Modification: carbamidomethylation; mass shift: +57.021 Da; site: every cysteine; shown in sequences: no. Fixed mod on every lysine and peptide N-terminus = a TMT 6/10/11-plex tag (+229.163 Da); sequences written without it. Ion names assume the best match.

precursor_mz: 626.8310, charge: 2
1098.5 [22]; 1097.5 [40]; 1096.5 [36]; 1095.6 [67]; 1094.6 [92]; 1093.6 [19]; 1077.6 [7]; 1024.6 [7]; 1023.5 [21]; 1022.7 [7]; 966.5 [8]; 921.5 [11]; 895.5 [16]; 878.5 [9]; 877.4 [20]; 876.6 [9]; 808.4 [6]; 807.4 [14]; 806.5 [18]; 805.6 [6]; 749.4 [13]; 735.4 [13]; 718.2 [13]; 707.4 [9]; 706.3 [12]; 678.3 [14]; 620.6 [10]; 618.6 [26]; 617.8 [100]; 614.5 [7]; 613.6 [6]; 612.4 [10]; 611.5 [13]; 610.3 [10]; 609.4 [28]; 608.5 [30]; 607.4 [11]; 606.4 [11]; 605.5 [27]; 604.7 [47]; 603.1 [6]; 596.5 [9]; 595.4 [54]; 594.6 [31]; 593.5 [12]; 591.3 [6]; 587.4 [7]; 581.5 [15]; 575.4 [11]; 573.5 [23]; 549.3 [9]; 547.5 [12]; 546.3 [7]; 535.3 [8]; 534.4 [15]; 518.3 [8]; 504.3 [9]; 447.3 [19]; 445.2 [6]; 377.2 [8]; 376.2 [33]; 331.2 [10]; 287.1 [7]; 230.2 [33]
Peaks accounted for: 376.2 y1+; 504.3 y2+; 575.4 y3+; 735.4 y4+; 806.5 y5+; 966.5 y6+; 287.1 b1+; 447.3 b2+; 518.3 b3+; 678.3 b4+; 749.4 b5+; 877.4 b6+; 617.8 prec-H2O++; 377.2 y1+ M+1; 878.5 b6+ M+1
Possible identities:
  GCACAQK 0.99
Mass error: +0.4 ppm; Explained intensity: 24%; Bond coverage: 6 of 6; Protein's organism: Homo sapiens; Measured neutral mass: 1251.647 Da

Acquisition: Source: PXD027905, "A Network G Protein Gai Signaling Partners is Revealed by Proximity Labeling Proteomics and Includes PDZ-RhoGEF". Source organism: Homo sapiens. The peptides come from proteins digested with trypsin. The spectra come from Orbitrap Fusion, and fragmentation was by CID. Expect fragment mass errors of up to 0.5 m/z.